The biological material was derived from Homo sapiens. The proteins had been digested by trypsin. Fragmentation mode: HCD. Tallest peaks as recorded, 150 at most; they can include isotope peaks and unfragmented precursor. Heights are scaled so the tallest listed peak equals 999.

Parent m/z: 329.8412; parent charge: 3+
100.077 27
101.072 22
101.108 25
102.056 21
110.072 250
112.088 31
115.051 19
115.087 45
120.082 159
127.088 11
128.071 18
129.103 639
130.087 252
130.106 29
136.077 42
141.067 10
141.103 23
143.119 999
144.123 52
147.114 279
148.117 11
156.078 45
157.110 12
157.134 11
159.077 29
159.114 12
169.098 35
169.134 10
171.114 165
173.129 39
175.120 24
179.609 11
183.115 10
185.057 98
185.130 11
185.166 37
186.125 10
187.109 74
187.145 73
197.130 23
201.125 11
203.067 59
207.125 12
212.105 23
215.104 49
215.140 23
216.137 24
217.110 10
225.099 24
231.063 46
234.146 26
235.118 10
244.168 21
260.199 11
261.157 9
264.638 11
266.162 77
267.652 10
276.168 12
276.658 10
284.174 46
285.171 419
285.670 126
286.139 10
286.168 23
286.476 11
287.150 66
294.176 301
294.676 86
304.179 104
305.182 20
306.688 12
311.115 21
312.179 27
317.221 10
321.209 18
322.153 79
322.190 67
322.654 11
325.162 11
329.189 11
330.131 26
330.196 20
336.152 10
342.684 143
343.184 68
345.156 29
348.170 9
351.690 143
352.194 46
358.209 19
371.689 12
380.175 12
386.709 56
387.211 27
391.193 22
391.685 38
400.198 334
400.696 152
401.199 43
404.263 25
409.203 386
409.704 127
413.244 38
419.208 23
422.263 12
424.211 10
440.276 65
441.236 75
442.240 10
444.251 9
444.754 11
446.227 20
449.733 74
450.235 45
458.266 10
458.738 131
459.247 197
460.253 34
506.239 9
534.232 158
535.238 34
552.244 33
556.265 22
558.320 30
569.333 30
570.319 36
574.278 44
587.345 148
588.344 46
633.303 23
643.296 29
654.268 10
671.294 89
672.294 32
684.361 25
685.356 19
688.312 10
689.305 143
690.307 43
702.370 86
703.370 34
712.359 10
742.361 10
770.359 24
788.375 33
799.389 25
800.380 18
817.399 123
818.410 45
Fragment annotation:
| m/z | ion |
|---|---|
| 147.114 | y1 |
| 284.174 | y2 |
| 440.276 | y3 |
| 587.345 | y4 |
| 294.176 | y4 2+ |
| 702.370 | y5 |
| 351.690 | y5 2+ |
| 817.399 | y6 |
| 409.203 | y6 2+ |
| 458.738 | y7 2+ |
| 171.114 | b2 |
| 286.139 | b3 |
| 129.103 | y1-H2O |
| 130.087 | y1-NH3 |
| 266.162 | y2-H2O |
| 422.263 | y3-H2O |
| 569.333 | y4-H2O |
| 570.319 | y4-NH3 |
| 684.361 | y5-H2O |
| 342.684 | y5-H2O 2+ |
| 799.389 | y6-H2O |
| 800.380 | y6-NH3 |
| 400.198 | y6-H2O 2+ |
| 449.733 | y7-H2O 2+ |
| 143.119 | a2 |
| 187.109 | int(VD-CO) |
| 203.067 | int(DD-CO) |
| 215.104 | int(VD) |
| 231.063 | int(DD) |
| 304.179 | int(FR) |
| 330.131 | int(VDD) |
| 419.208 | int(DFR) |
| 441.236 | int(FRH) |
| 534.232 | int(DDFR) |
| 556.265 | int(DFRH) |
| 101.108 | immonium K |
| 110.072 | immonium H |
| 112.088 | immonium R-NH3 |
| 120.082 | immonium F |
| 130.106 | y1-H2O 13C |
| 144.123 | a2 13C |
| 148.117 | y1 13C |
| 294.676 | y4 2+ 13C |
| 305.182 | int(FR) 13C |
| 343.184 | y5-H2O 2+ 13C |
| 352.194 | y5 2+ 13C |
| 400.696 | y6-H2O 2+ 13C |
| 401.199 | y6-H2O 2+ 13C2 |
| 409.704 | y6 2+ 13C |
| 442.240 | int(FRH) 13C |
| 450.235 | y7-H2O 2+ 13C |
| 535.238 | int(DDFR) 13C |
| 588.344 | y4 13C |
| 703.370 | y5 13C |
| 818.410 | y6 13C |
Interpretation: AVDDFRHK 99%
Modified residues: none
Calculated mass: 986.4934 Da
Share of listed intensity explained: 68%
Species: Homo sapiens
Neutral mass: 986.502 Da